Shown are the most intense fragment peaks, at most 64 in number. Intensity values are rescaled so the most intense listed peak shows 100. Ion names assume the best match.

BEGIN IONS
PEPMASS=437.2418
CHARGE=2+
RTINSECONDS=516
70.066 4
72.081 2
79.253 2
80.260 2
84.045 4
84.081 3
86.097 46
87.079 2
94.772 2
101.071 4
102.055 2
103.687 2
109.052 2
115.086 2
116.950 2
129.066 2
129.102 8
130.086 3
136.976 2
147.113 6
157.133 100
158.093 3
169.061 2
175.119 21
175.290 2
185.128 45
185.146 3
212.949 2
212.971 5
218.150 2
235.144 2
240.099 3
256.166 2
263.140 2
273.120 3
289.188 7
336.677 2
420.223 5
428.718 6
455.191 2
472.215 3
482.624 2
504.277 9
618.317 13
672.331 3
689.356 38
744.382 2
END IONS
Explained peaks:
ion	m/z
a2	157.133
imm L/I	86.097
b2	185.128
y7	689.356
y6	618.317
y5	504.277
y1-H2O	129.102
y3	289.188
y1	147.113
imm Q	101.071
imm Q-NH3	84.045
y7-NH3	672.331
ANS internal	273.120
y1-NH3	130.086
imm K-NH3	84.081
y2	218.150
b3	256.166
Putative peptide: ALANSQAAK (confidence 99%)
PTMs: none
Chemical formula: C36H64N12O13
Calculated mass: 872.4716 Da
Precursor error: -2.9 ppm
Matched intensity: 76%
Bond coverage: 6 of 8
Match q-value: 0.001
From protein: Fructose-bisphosphate aldolase B (ALDOB, Q3T0S5)
Location: 332-340
Organism: Bos taurus
Precursor neutral mass: 872.469 Da
Order taken from the database: A1-L2, S5-Q6

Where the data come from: Organism: Bos taurus. Recorded for this sample: strain: German Holstein; material: kidney cortex and medulla; medium: total mixed ration, 15% crude protein. Peptides were produced with trypsin as the protease. The instrument used was Q Exactive HF.